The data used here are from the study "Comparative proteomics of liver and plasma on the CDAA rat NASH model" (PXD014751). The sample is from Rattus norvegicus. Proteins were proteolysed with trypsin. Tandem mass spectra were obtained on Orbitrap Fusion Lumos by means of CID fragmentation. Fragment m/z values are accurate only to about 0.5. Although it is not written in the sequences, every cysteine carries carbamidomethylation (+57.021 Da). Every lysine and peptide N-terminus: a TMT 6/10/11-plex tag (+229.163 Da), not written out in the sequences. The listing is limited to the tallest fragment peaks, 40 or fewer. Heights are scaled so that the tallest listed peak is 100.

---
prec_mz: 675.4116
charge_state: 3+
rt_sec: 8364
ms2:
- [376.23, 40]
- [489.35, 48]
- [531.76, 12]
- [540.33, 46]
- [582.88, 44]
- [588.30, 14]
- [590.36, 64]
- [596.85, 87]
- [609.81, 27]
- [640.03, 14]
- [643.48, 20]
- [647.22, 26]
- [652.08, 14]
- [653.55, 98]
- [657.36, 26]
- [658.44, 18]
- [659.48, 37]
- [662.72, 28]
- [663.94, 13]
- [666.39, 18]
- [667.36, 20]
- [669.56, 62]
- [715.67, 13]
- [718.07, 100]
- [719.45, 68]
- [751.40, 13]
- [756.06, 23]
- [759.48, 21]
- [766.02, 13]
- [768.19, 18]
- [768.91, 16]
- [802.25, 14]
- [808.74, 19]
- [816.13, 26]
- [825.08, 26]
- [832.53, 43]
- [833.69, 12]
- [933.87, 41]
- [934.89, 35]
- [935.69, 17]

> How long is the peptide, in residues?
14 residues in total.

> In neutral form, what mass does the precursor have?
2023.213 Da = 3 × (m/z − 1.00728).

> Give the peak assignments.
y1 (376.23), y2 (489.35), b8++ (540.33), y3 (590.36), b9++ (596.85), b10++ (653.55), parent-H2O+++ (669.56), b11++ (718.07), y4 (719.45), y12++ (756.06), b12-H2O++ (759.48), b12++ (768.91), b13-H2O++ (816.13), b13++ (825.08), y5 (832.53), y5 isotope (833.69)

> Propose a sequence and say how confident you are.
RQPPVSQGLLETLK
Conf.: confident

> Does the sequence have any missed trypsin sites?
Total missed: 1 (after R1).

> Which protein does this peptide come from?
Sulfate anion transporter 1 (Slc26a1, P45380), residues 19 to 32.

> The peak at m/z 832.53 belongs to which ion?
m/z 832.53 is due to y5, that is, the last 5 residues (LETLK), charge 1+.